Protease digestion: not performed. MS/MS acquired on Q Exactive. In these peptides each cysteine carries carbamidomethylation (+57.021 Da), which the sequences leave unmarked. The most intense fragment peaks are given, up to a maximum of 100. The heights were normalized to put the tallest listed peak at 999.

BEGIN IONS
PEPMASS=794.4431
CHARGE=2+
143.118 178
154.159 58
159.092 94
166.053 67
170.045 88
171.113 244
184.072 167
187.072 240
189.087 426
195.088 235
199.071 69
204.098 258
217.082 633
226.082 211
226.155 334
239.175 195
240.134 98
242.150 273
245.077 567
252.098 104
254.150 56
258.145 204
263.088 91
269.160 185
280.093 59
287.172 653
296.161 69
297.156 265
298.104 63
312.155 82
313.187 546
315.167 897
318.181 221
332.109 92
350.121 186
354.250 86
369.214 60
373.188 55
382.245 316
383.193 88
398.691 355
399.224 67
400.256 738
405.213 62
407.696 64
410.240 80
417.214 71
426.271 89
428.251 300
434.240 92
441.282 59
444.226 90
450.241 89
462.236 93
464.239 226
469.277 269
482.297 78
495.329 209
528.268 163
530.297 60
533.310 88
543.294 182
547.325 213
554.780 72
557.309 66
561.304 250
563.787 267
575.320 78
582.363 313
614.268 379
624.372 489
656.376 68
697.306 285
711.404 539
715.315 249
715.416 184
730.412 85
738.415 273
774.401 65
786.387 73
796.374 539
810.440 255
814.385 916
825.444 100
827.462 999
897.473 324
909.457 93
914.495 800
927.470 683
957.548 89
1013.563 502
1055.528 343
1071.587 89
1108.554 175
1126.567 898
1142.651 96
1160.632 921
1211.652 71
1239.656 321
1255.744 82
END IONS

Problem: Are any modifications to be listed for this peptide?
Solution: No, nothing to report.

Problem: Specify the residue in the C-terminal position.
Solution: The residue is alanine (A).

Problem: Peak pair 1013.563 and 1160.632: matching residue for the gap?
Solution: The two peaks differ by 147.069; this matches phenylalanine (F), residue mass 147.068.

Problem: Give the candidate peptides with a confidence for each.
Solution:
1. IGSGIFVSPKGVLENA (prob. 99%)

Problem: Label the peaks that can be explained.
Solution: y8 827.462; y11 1160.632; b4 315.167; y9 914.495; a5 400.256; a4 287.172; internal SPK 313.187; y10 1013.563; internal PKGVLE 624.372; y9-NH3 897.473; internal PKGV 382.245; b5 428.251; b4-H2O 297.156; y2 204.098; y8-NH3 810.440; b2 171.113; y2-NH3 187.072; internal GIF 318.181; a6 547.325; internal PKGVL 495.329; b3 258.145; a2 143.118; y5-NH3 528.268; b3-H2O 240.134; b12 1142.651; y7 730.412; b13 1255.744; b5-H2O 410.240; b6 575.320; b7-H2O 656.376; internal GVLE 399.224; b6-H2O 557.309; internal SGIF 405.213

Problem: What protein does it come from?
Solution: Large neutral amino acids transporter small subunit 2 (Slc7a8, Q9QXW9, Mus musculus), residues 53 to 68.

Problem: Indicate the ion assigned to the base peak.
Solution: m/z 827.462 = y8; the last 8 residues (PKGVLENA), charge 1+.